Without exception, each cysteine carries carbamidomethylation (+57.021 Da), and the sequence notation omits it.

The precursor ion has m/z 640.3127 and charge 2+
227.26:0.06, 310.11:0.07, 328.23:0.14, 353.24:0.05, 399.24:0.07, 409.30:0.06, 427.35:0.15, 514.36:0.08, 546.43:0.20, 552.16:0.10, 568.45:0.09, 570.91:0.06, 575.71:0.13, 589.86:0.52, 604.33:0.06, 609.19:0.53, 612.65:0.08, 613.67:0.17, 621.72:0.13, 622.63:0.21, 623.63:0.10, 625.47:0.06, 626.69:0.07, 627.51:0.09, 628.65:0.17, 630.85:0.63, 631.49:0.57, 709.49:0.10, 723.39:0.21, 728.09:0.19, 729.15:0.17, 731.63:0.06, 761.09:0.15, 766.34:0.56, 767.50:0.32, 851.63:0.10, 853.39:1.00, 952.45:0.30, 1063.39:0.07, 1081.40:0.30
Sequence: TPEVSGYTYEK[+6.0201] [99%]
Modified residues: a heavy SILAC label on K11
Monoisotopic mass: 1278.6075 Da
Mass error: +2.6 ppm
Share of listed intensity explained: 54%
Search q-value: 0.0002
From protein: Microtubule-associated protein 1B (Map1b, P14873)
Position in protein: 1962-1972
Organism: Mus musculus
Neutral mass: 1278.611 Da
Assignments: 546.43 [y4] | 709.49 [y5] | 766.34 [y6] | 853.39 [y7] | 952.45 [y8] | 1081.40 [y9] | 589.86 [y10^2] | 328.23 [b3] | 514.36 [b5] | 1063.39 [y9-H2O] | 310.11 [b3-H2O] | 409.30 [b4-H2O] | 399.24 [a4] | 630.85 [precursor-H2O^2] | 767.50 [y6 iso1]

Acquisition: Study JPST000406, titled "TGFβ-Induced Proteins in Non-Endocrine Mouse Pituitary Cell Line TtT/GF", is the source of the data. organism=Mus musculus. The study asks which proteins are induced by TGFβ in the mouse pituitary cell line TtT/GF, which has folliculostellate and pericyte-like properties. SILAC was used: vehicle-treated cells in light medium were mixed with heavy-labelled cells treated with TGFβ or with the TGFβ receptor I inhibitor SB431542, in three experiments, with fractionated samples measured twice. Sample conditions: strain: TtT/GF; material: cultured cells; silac mix: vehicle (light) and TGFβ (heavy); fraction: fraction 4. Proteins were cut into peptides with trypsin. The measurements were made on LTQ Orbitrap. Low-resolution MS/MS; allow 0.5 m/z on fragment masses.